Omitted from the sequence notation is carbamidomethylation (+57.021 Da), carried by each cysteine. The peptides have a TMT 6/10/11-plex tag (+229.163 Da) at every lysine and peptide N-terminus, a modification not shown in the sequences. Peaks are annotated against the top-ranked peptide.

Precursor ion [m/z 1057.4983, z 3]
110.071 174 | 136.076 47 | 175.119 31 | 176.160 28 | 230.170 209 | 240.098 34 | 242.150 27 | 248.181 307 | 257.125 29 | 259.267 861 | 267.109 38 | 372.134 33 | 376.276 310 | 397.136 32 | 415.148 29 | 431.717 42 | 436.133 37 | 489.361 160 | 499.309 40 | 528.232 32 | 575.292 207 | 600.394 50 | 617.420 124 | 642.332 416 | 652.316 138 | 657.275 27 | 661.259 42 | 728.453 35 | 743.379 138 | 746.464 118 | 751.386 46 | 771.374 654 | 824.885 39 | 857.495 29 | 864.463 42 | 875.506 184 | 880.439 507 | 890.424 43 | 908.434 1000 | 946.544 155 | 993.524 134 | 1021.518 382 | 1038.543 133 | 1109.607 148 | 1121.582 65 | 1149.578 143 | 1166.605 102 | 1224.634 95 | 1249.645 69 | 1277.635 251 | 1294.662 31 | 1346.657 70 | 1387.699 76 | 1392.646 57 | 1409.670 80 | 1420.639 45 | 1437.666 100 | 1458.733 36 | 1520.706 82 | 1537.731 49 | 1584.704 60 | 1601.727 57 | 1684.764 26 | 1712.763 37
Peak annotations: none
ID: no reliable match

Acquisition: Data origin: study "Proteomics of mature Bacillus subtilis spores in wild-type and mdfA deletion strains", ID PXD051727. Derived from Bacillus subtilis PY79. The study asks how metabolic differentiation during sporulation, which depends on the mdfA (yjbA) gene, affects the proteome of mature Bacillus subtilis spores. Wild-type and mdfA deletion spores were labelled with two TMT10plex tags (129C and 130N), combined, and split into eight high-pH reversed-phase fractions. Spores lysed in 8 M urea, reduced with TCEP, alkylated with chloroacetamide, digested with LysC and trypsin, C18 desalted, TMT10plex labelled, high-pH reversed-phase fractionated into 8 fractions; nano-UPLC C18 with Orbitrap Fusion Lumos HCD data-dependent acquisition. Sample details: strain: PY79; material: mature spores; extract: high pH reversed-phase peptide fraction; fraction: 1. The proteins underwent trypsin digestion.